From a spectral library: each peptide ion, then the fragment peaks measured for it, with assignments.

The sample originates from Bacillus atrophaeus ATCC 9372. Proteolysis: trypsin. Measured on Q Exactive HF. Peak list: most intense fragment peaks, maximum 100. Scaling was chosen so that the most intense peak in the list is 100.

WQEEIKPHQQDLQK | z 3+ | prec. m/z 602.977
129.1023(81%) = y1-H2O
129.3481(6%)
130.0651(8%)
130.0861(17%) = y1-NH3
132.0805(18%)
136.0753(9%)
142.0649(9%)
145.0600(8%)
147.1126(24%) = y1
158.0591(14%)
159.0917(100%) = imm W
164.9818(6%)
170.0602(67%)
175.1184(16%)
187.0876(12%)
200.1028(19%)
204.1128(22%)
216.0968(23%)
233.1238(10%)
242.1853(8%)
245.1917(6%)
257.1611(9%) = y2-H2O
258.1443(15%) = y2-NH3
259.0926(16%)
275.1697(12%) = y2
298.1165(26%) = b2-NH3
303.4680(10%)
315.1433(15%) = b2
344.1569(37%)
388.2564(10%) = y3
398.2024(12%)
415.2278(8%)
426.1988(12%)
431.2702(16%)
443.2237(28%)
444.2204(6%)
448.7354(7%) = y7 2+
486.7852(7%)
495.2971(7%)
497.2570(15%) = y8 2+
502.3086(22%)
503.2900(11%) = y4
527.2923(9%)
529.1742(7%)
535.2744(12%)
538.7359(8%)
561.3074(12%) = y9 2+
571.3029(6%)
576.2527(12%)
576.7426(8%)
584.7563(13%)
585.7475(10%)
591.6178(10%)
591.9614(11%)
592.8052(8%)
593.7719(12%)
594.2861(8%)
597.3003(12%) = precursor-NH3 3+
606.2689(10%)
649.3771(71%)
693.2983(7%)
701.8351(6%) = b11-NH3 2+
702.3213(11%)
737.8772(13%) = y12-H2O 2+
746.8896(32%) = y12 2+
747.3936(33%) = y12 2+ iso1
759.3939(11%) = y6
762.4603(95%)
802.4119(31%) = y13-NH3 2+
802.9031(30%)
847.4078(14%)
861.5320(54%)
862.5227(25%)
976.4904(12%) = y8-NH3
989.5766(8%)
993.5106(61%) = y8
1089.5698(8%)
1434.0940(7%)
Estimated confidence: 0.99

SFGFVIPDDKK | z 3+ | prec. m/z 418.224
87.0557(7%)
87.1002(3%)
104.0534(7%)
110.0715(3%)
120.0808(48%) = imm F
124.2184(1%)
129.1021(29%) = y1-H2O
130.0860(5%) = y1-NH3
136.0755(2%)
144.0797(3%)
147.1128(10%) = y1
149.0221(2%)
152.5679(1%)
153.8506(2%)
158.0998(3%)
160.0954(2%)
162.0913(11%)
175.1182(2%)
177.1018(26%) = int(FG-CO)
185.0917(2%) = int(PD-CO)
185.1648(9%) = int(VI-CO)
195.6207(2%) = y3 2+
201.1239(2%)
203.1210(5%)
205.0968(32%) = int(FG)
205.1165(2%)
207.1124(100%) = a2
213.0862(6%) = int(PD)
213.1591(1%) = int(VI)
219.1477(5%) = int(FV-CO)
226.1177(6%)
235.1072(16%) = b2
244.1289(9%) = y4-H2O 2+
247.1430(4%) = int(FV)
257.0924(2%)
257.1968(4%) = y2-H2O
259.1423(5%)
260.1936(2%)
262.1387(2%)
274.1187(2%) = b3-H2O
275.2073(24%) = y2
276.1688(2%)
289.1525(5%)
292.1291(22%) = b3
292.6554(3%) = y5-H2O 2+
301.6595(19%) = y5 2+
303.4285(2%)
304.1647(26%) = int(GFV)
323.1348(2%)
328.1129(21%) = int(PDD)
341.1446(3%)
346.1765(3%)
352.1647(5%) = int(FGF)
359.1553(3%) = int(DDK)
372.2235(2%) = y3-H2O
373.1894(2%)
375.4972(2%)
376.1638(4%)
390.2341(19%) = y3
391.1915(2%)
393.1902(2%)
406.2086(2%)
411.2010(20%) = a4
412.5223(2%)
416.5523(2%)
420.1892(2%)
421.1862(8%) = b4-H2O
423.2379(2%)
438.1922(4%)
439.1958(15%) = b4
446.1823(3%)
448.1882(2%)
451.2356(2%) = int(FGFV)
456.2079(24%) = int(PDDK)
465.2468(2%)
474.2170(8%)
492.2592(3%)
493.2509(3%)
505.2596(9%) = y4
510.2669(9%) = a5
520.2548(6%) = b5-H2O
538.2631(6%) = b5
562.7461(2%)
569.2930(3%)
584.2999(7%) = y5-H2O
601.3888(3%)
602.3121(97%) = y5
603.4077(2%)
628.7679(2%)
678.3926(2%)
697.3845(2%) = y6-H2O
702.4617(3%)
715.3988(16%) = y6
814.4667(8%) = y7
815.4602(3%)
864.4695(2%)
Estimated confidence: 0.99

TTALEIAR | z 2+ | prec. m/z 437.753
63.5309(5%)
68.5356(5%)
70.0657(11%)
70.6717(4%)
72.0814(23%)
74.0605(11%) = a1
75.4029(5%)
82.7172(5%)
84.0449(11%) = imm E-H2O
84.0811(36%)
86.0968(100%) = imm L/I
87.0557(20%)
98.9845(10%)
101.0711(8%)
101.1073(6%)
102.0550(8%) = imm E
106.0865(8%)
110.0714(6%)
114.0705(5%)
120.0806(10%)
129.1022(35%)
130.0863(33%)
136.0755(11%)
143.1176(92%)
147.1127(16%)
157.0974(10%)
158.0907(7%) = y1-NH3
171.1128(24%)
175.1073(21%) = a2
175.1213(10%) = y1
185.0917(17%) = b2-H2O
186.1234(18%)
187.1439(20%)
197.1287(7%)
201.1231(14%)
203.1027(17%) = b2
212.1035(6%)
214.1182(10%)
215.1392(8%)
256.1299(16%) = b3-H2O
257.1589(10%)
258.1436(13%)
275.1713(17%)
285.1534(9%)
297.1571(7%)
316.1656(5%)
333.2190(5%)
359.2406(10%) = y3
388.2618(7%)
406.7310(6%)
488.2811(23%) = y4
489.2994(22%)
601.3650(20%) = y5
672.4006(35%) = y6
702.4078(11%)
Estimated confidence: 0.99